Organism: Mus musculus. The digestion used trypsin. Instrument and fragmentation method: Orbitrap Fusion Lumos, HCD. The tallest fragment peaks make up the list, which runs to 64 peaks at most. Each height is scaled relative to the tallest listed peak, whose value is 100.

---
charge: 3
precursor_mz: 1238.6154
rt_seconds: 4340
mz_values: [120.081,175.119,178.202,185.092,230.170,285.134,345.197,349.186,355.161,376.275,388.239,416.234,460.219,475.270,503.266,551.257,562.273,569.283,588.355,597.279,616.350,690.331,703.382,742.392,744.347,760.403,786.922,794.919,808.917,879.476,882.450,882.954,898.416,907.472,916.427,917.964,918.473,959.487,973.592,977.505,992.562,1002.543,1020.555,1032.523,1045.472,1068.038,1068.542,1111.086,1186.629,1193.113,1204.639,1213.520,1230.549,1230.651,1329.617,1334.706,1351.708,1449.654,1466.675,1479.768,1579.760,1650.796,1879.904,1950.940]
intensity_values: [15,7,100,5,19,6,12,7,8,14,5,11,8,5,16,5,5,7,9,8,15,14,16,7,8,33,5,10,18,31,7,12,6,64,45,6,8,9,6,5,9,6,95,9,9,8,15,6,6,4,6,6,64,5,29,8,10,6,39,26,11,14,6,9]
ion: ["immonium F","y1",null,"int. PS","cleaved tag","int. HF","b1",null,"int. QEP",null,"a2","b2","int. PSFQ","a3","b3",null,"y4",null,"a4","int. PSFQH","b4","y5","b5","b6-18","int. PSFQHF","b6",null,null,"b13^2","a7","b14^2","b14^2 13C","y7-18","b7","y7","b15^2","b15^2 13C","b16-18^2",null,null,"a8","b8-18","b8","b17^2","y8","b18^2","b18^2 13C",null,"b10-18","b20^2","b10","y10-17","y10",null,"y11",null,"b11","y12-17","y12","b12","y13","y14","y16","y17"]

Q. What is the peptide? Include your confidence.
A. [+229.1629]-DASLSGFLPSFQHFATQAIHVGQEPEQWNSR
Estimated confidence: 99%

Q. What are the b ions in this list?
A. b1, b2, b3, b4, b5, b6, b7, b8, b10, b11, b12, b13, b14, b15, b17, b18 and b20.

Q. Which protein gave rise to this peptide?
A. Cystathionine gamma-lyase (Cth, Q8VCN5), residues 4 to 34.